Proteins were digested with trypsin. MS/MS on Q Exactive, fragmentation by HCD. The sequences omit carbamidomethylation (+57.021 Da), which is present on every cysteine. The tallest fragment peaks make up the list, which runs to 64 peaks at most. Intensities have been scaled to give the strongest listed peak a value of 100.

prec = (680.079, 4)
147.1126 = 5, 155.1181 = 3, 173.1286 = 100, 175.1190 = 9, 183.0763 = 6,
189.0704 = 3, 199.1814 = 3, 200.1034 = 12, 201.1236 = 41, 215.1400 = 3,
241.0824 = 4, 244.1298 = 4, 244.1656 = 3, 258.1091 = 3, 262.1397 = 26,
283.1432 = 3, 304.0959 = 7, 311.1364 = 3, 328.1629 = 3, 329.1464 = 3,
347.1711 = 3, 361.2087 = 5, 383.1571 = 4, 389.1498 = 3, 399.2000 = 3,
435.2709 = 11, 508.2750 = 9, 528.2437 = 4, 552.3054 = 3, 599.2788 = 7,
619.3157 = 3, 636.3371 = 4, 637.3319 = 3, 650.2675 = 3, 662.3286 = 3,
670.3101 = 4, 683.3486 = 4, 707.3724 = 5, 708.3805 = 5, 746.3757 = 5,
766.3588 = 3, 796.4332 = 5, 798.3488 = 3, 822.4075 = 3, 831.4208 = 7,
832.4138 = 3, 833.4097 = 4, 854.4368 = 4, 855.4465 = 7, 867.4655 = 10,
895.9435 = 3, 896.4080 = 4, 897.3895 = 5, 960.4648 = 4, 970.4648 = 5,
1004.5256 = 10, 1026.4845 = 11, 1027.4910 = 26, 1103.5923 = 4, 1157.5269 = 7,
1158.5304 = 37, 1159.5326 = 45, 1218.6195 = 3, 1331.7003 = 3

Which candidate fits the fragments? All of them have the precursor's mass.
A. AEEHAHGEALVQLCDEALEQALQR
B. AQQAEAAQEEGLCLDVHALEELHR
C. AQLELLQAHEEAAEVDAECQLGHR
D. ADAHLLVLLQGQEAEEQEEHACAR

(B)
Matched b and y ions per candidate: 1 for A, 19 for B, 3 for C and 2 for D.

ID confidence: 99%
Peak assignments:
- 175.1190: y1
- 183.0763: b2-NH3
- 200.1034: b2
- 311.1364: b3-NH3
- 328.1629: b3
- 329.1464: int QAE
- 389.1498: int CLD
- 399.2000: b4
- 528.2437: b5
- 552.3054: y9^2+
- 599.2788: b6
- 670.3101: b7
- 683.3486: y5
- 746.3757: y12^2+
- 796.4332: y6
- 822.4075: y14-H2O^2+
- 831.4208: y14^2+
- 867.4655: y7
- 895.9435: y15^2+
- 960.4648: y16^2+
- 1004.5256: y8
- 1103.5923: y9
- 1218.6195: y10
- 1331.7003: y11
Apparently also in the isolation window: TVMGDFAQFVDK, 2+, precursor 679.33. Ions: y1 147.1126, b2 201.1236, y2 262.1397, y3 361.2087, y4 508.2750, y5 636.3371, y6 707.3724, y7 854.4368, y9 1026.4845, y10 1157.5269